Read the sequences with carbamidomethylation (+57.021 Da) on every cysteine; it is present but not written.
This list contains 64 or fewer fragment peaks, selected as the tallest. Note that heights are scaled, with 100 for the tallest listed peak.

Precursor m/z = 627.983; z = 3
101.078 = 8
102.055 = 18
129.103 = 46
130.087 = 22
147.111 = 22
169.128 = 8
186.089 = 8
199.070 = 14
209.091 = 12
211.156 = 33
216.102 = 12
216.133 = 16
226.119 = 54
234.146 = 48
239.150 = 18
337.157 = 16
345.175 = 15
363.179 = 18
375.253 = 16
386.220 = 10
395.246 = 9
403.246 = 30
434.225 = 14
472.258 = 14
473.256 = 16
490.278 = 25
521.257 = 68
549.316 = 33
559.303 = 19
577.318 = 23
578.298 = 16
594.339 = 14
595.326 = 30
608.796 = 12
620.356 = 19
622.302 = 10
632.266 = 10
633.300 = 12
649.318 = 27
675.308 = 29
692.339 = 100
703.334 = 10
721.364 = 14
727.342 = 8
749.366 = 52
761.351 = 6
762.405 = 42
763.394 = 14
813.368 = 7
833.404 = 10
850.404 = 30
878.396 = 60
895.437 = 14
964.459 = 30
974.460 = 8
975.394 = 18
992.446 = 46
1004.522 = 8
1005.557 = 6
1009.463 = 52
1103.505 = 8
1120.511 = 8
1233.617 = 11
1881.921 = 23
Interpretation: RVFSSDGENKLQSAESK (99%)
Molecular formula: C78H128N24O30 | Calculated mass: 1880.9228 Da | Share of listed intensity explained: 63% | Source protein: UPAR/Ly6 domain-containing protein (LOC103348989, A0A5F9D6H5) | Organism: Oryctolagus cuniculus | Observed mass: 1880.927 Da
Assigned peaks:
- 102.055: E immonium
- 129.103: y1-H2O+
- 130.087: y1-NH3+
- 147.111: y1+
- 216.133: y2-H2O+
- 234.146: y2+
- 239.150: b2-NH3+
- 345.175: y3-H2O+
- 375.253: a3+
- 386.220: b3-NH3+
- 403.246: b3+
- 434.225: y4+
- 473.256: b4-NH3+
- 490.278: b4+
- 521.257: y5+
- 549.316: a5+
- 559.303: b5-H2O+
- 577.318: b5+
- 608.796: b11-NH3++
- 622.302: precursor-NH3+++
- 649.318: y6+
- 675.308: b6-NH3+
- 692.339: b6+
- 721.364: a7+
- 749.366: b7+
- 762.405: y7+
- 850.404: a8+
- 878.396: b8+
- 992.446: b9+
- 1103.505: b10-NH3+
- 1233.617: b11+

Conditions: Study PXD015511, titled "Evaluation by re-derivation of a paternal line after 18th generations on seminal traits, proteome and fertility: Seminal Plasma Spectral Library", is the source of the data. The sample comes from Oryctolagus cuniculus. Experimental condition: strain: paternal line R; material: seminal plasma; extract: 1D SDS-PAGE gel slices, in-gel trypsin digest. Proteolytic enzyme: trypsin. The instrument used was TripleTOF 5600.